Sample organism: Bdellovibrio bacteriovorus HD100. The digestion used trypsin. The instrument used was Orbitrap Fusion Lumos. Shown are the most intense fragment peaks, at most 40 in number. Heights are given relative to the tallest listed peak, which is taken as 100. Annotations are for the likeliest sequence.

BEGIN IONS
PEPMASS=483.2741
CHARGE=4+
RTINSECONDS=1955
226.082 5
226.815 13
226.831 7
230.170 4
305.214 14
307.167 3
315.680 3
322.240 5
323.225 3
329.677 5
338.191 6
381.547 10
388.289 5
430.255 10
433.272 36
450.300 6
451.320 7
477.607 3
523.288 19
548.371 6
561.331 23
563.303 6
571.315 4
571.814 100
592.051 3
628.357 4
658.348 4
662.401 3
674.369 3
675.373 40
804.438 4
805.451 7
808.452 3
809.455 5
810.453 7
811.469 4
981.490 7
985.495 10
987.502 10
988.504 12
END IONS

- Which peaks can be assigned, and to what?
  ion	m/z
intact tag	305.214
y7 3+	381.547
y4 2+	430.255
b1	433.272
y1	451.320
y6 2+	523.288
b2	561.331
y7-NH3 2+	563.303
y7 2+	571.814
y8 2+	628.357
b3-NH3	658.348
b3	675.373

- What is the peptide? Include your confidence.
  [TMTpro]-QQNLPGEHRDK[TMTpro]
Conf.: 99%